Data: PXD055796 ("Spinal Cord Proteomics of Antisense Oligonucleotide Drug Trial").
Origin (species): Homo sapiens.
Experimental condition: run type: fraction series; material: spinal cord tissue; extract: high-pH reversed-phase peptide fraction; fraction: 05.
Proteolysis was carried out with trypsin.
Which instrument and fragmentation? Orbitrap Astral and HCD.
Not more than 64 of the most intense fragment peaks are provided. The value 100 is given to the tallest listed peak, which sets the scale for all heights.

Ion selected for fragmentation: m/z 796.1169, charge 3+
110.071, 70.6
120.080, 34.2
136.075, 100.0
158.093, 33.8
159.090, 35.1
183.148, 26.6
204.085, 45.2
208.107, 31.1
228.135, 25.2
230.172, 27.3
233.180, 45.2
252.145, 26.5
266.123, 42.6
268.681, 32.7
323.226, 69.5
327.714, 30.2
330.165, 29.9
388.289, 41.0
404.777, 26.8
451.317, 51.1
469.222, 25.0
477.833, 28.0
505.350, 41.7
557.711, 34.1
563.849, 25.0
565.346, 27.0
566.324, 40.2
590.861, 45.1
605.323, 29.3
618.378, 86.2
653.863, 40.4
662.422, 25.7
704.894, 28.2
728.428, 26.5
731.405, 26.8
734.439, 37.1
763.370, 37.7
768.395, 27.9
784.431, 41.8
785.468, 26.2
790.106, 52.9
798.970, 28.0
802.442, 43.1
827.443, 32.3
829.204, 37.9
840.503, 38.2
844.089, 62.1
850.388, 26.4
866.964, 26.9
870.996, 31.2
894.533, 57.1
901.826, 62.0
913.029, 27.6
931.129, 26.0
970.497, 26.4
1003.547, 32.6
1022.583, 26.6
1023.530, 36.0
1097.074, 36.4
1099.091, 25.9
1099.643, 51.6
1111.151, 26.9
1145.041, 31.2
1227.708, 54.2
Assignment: [+304.2071]-ALEIYQHQVVVANILESR
Assignment confidence: 0.90
Theoretical neutral mass: 2385.3341 Da
Matched intensity: 26%
Cleavages seen: 7 of 17
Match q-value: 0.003
Protein: Phosphopantothenate--cysteine ligase (PPCS, Q9HAB8)
Taxon: Homo sapiens
Measured neutral mass: 2385.329 Da
Stretches of unproven order: A1-E3, I4-Y5, N13-R18
Annotated peaks: 110.071 -> Imm-H, 136.075 -> Imm-Y, 158.093 -> y1-NH3, 330.165 -> int(LES), 618.378 -> b3, 731.405 -> y6, 784.431 -> y7-H2O, 802.442 -> y7, 894.533 -> b5, 1022.583 -> b6, 1099.643 -> y10, 1227.708 -> y11